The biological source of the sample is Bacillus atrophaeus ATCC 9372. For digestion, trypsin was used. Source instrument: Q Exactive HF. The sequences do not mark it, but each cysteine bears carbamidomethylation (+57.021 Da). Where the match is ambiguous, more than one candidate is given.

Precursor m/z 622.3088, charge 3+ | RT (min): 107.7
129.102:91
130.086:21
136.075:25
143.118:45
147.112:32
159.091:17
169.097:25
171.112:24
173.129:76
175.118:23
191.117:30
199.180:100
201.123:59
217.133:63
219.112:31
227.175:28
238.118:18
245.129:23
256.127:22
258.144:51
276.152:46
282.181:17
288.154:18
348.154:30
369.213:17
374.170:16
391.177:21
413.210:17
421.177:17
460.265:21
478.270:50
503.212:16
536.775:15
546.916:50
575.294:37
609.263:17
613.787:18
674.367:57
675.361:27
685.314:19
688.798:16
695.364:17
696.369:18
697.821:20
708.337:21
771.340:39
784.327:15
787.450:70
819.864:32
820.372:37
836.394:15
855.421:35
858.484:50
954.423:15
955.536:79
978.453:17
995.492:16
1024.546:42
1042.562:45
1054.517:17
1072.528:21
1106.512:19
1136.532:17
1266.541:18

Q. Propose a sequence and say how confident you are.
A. LIPFEESGHGLFFDEK [99%]

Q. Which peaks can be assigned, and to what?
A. y(1)-H2O = 129.102, y(1)-NH3 = 130.086, y(1) = 147.112, a(2) = 199.180, b(2) = 227.175, y(2)-H2O = 258.144, y(2) = 276.152, internal-PFE = 374.170, y(3) = 391.177, internal-PFEE = 503.212, y(14) 3+ = 546.916, y(5) = 685.314, y(12)-H2O 2+ = 688.798, y(12) 2+ = 697.821, y(13) 2+ = 771.340, y(14) 2+ = 819.864, y(14) 2+ isotope = 820.372, y(7) = 855.421, y(10) = 1136.532
Further peaks fit a co-eluting peptide: SLSPALVDVWR (2+), giving y(1) = 175.118, b(2) = 201.123, b(3) = 288.154, y(3) = 460.265, y(4) = 575.294, y(7) = 858.484, y(8) = 955.536, y(9) = 1042.562